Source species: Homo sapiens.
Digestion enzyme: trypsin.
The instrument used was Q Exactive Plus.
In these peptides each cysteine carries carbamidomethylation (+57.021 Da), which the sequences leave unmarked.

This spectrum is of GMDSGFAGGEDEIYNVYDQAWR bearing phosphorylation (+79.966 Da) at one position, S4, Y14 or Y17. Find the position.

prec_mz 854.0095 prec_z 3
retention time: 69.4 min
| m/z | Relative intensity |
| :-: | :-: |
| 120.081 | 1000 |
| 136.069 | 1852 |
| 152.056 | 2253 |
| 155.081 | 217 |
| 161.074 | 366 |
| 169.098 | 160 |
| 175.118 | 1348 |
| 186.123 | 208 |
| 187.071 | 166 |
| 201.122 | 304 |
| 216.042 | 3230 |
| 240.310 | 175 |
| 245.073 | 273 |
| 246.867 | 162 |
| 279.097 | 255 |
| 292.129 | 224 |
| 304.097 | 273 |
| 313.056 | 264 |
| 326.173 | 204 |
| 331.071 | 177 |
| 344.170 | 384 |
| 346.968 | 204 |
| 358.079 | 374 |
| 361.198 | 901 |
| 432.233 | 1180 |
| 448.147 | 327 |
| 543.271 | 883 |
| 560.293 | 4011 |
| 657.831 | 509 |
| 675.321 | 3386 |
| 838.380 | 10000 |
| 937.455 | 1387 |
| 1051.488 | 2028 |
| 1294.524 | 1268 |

Assigned site Y14: GMDSGFAGGEDEIY(ph)NVYDQAWR. Supporting ion data: y6 at 838.380, y7 at 937.455 and y8 at 1051.488. Fit: Y14, not Y17. Localization to Y14 is in line with b5 at 448.147 and y9 at 1294.524; localization to S4 is not.

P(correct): 95%
What each peak is: y1 +R 175.12, y2 +W 361.20, y3 +A 432.23, y4 +Q 560.29, y5 +D 675.32, y6 +Y 838.38, y7 +V 937.46, y8 +N 1051.49, y9 +Y(ph) 1294.52, b3 +GMD 304.10, b5 +SG 448.15, y2-NH3 344.17, y4-NH3 543.27, a2 161.07, GE internal 187.07, YD internal 279.10, SGF internal 292.13, Y(ph)N internal 358.08, Imm-F 120.08, Imm-Y(ph) 216.04